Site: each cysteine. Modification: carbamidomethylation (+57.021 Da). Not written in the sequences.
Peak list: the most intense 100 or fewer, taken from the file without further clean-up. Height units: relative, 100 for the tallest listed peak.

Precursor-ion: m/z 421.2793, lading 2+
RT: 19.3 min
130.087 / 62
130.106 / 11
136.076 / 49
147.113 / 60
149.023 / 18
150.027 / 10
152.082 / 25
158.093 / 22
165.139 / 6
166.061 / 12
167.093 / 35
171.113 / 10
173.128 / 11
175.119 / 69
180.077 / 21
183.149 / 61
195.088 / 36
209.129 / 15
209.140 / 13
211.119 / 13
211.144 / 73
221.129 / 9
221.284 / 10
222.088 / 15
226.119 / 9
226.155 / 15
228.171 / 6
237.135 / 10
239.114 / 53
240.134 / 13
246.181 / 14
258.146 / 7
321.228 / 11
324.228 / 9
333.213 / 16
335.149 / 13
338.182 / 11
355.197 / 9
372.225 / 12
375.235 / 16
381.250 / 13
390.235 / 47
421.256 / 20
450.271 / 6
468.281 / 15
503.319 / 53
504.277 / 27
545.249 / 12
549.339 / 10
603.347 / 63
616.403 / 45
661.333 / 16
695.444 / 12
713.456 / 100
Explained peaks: 147.113 = y1 +K; 246.181 = y2 +V; 333.213 = y3 +S; 390.235 = y4 +G; 503.319 = y5 +I; 616.403 = y6 +L; 713.456 = y7 +P; 226.155 = b2 +KP; 695.444 = b7; 130.087 = y1-NH3; 228.171 = y2-H2O; 372.225 = y4-H2O; 209.129 = b2-NH3; 321.228 = b3-H2O; 240.134 = IGS-H2O internal; 258.146 = IGS internal; 324.228 = PLI internal; 381.250 = PLIG internal; 468.281 = PLIGS internal
Plausible peptides: {"KPLIGSVK": 0.99}
Theoretical neutral mass: 840.5433 Da
Precursor error: +0.9 ppm
Matched intensity: 39%
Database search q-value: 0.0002
From protein: Cadherin-5 (CDH5, F7AWA5)
Organism: Equus caballus
Observed mass: 840.544 Da
Order taken from the database: none

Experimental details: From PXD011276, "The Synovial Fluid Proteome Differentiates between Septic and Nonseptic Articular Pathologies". The biological source of the sample is Equus caballus. The sample: material: synovial fluid; health: osteochondrosis; extract: ProteoMiner low-abundance protein enrichment, on-bead tryptic digest. Proteins were cut into peptides with trypsin. Which instrument? Q Exactive.